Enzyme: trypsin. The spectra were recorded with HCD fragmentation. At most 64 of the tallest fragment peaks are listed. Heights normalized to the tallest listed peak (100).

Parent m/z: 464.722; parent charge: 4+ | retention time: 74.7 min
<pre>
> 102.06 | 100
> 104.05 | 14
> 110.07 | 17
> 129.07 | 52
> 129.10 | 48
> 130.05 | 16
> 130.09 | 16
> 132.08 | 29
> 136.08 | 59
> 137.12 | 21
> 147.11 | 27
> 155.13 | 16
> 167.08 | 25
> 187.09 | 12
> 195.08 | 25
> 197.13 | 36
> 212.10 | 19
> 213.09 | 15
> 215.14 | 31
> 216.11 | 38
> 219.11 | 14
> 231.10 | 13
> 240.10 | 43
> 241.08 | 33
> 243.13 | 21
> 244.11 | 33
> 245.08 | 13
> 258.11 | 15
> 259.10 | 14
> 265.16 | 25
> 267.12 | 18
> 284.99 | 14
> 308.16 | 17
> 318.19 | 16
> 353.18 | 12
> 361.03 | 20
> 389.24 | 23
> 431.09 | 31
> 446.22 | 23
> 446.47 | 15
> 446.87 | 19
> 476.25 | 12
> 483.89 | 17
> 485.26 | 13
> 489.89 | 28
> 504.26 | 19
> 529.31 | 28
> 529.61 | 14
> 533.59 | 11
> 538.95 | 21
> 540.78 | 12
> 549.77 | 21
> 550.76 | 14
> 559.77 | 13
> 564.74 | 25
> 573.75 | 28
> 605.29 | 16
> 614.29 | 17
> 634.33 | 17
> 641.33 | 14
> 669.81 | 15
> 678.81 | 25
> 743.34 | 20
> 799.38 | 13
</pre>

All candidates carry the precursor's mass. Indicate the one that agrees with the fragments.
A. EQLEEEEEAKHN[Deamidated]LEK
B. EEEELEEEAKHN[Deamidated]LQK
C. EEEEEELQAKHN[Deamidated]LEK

The answer is A, EQLEEEEEAKHN[Deamidated]LEK.

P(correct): 99%
Interpreted peaks: 147.11 = y1+ +K, 389.24 = y3+ +LE, 504.26 = y4+ +N[Deamidated], 641.33 = y5+ +H, 485.26 = y8++ +EAK, 549.77 = y9++ +E, 614.29 = y10++ +E, 678.81 = y11++ +E, 743.34 = y12++ +E, 533.59 = y13+++ +L, 258.11 = b2+ +EQ, 129.10 = y1-H2O+, 130.09 = y1-NH3+, 476.25 = y8-H2O++, 540.78 = y9-H2O++, 605.29 = y10-H2O++, 669.81 = y11-H2O++, 240.10 = b2-H2O+, 241.08 = b2-NH3+, 353.18 = b3-H2O+, 102.06 = a1+, 110.07 = imm H